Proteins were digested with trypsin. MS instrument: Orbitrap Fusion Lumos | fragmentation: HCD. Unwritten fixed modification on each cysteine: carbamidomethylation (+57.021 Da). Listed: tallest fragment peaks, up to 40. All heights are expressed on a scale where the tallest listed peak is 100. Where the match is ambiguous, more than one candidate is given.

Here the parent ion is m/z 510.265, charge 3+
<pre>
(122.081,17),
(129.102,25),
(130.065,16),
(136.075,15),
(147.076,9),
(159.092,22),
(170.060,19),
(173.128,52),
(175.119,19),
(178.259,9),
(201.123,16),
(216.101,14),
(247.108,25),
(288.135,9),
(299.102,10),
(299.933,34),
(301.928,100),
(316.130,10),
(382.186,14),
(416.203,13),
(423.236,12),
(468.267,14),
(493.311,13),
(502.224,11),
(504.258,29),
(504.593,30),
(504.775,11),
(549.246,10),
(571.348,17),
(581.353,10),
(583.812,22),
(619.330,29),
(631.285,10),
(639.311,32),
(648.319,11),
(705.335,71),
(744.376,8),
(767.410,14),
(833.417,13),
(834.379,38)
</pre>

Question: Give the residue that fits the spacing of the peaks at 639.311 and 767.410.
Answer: The spacing of 128.099 matches lysine (K), whose residue mass is 128.095.

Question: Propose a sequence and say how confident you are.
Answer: QYAGTGALKTDFTR - very likely, 90%

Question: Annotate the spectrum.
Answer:
* 175.119 = y1+
* 423.236 = y3+
* 639.311 = y5+
* 767.410 = y6+
* 504.775 = y9++
* 583.812 = y11++
* 619.330 = y12++
* 631.285 = b7-H2O+
* 744.376 = b8-H2O+
* 504.258 = prec-H2O+++
* 504.593 = prec-NH3+++
* 136.075 = immonium Y

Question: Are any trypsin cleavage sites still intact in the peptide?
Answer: The peptide has 1, after K9.

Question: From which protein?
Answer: Phosphatidylinositol-3-phosphatase SAC1 (Sacm1l, Q9EP69), residues 448 to 461.

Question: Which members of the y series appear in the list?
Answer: y1, y3, y5, y6, y9, y11 and y12.

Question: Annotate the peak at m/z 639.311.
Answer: The ion observed at m/z 639.311 is y5+. It represents the last 5 residues (TDFTR), charge 1+.